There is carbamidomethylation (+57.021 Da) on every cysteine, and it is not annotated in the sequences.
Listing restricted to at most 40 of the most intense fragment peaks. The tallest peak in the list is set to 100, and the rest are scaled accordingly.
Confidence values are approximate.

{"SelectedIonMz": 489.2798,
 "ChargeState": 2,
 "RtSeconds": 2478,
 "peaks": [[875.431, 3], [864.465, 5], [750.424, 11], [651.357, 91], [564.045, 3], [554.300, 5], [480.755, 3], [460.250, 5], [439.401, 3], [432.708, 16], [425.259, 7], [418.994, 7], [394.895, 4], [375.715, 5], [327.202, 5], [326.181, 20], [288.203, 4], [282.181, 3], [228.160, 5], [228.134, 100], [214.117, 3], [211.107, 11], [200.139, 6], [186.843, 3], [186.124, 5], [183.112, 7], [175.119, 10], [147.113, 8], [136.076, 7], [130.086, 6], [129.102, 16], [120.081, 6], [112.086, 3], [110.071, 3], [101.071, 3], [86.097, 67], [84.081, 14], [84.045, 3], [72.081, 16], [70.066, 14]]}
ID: LNVPEHIR, 99%
Modified residues: none | Chemical formula: C43H72N14O12 | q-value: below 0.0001 | Protein match: Redox-sensing transcriptional repressor Rex (rex, A0ABM5LTB1) | Position in protein: 181-188 | Precursor neutral mass: 976.545 Da
Peaks accounted for: 70.066 = immonium P, 72.081 = immonium V, 84.045 = immonium E-H2O, 86.097 = immonium L/I, 110.071 = immonium H, 112.086 = immonium R-NH3, 175.119 = y1, 186.124 = internal NV-CO, 200.139 = a2, 211.107 = b2-NH3, 214.117 = internal NV, 228.134 = b2, 288.203 = y2, 326.181 = y5^2, 327.202 = b3, 375.715 = y6^2, 425.259 = y3, 554.300 = y4, 651.357 = y5, 750.424 = y6, 864.465 = y7

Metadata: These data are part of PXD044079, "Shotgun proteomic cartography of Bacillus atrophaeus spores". Source species: Bacillus atrophaeus ATCC 9372. The peptides come from proteins digested with trypsin. Data were collected on Q Exactive HF.